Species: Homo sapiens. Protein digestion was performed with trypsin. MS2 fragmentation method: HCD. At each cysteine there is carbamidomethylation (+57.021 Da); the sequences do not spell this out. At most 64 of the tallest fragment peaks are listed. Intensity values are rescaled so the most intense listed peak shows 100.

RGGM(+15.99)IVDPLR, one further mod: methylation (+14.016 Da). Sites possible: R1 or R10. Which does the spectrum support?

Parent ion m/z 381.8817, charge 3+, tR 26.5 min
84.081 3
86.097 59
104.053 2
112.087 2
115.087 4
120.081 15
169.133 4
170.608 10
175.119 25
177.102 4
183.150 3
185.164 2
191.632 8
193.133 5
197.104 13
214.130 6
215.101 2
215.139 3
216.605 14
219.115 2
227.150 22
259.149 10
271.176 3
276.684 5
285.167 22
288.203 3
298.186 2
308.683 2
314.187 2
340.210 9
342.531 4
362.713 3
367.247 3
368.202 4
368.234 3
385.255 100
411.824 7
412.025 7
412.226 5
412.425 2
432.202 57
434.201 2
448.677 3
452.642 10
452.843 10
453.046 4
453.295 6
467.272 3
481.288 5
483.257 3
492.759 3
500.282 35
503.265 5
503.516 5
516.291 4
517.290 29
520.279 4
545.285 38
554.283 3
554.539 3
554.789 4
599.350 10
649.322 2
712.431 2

The site is R1, and the peptide is written R(+14.02)GGM(+15.99)IVDPLR. The assignment to R1 agrees with y3 at 385.255, b4 at 432.202 and b5 at 545.285, while the assignment to R10 does not.

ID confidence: high, 99%
Ion assignments: {"86.10": "Imm-L/I", "104.05": "Imm-M", "112.09": "Imm-R-NH3", "175.12": "y1", "193.13": "y3^2", "215.10": "internal VD", "216.61": "b4^2", "271.18": "y2-NH3", "285.17": "b3", "288.20": "y2", "367.25": "y3-H2O", "368.20": "b4-CH4SO", "385.26": "y3", "432.20": "b4", "481.29": "b5-CH4SO", "483.26": "y4-NH3", "500.28": "y4", "517.29": "a5", "545.29": "b5", "599.35": "y5", "712.43": "y6"}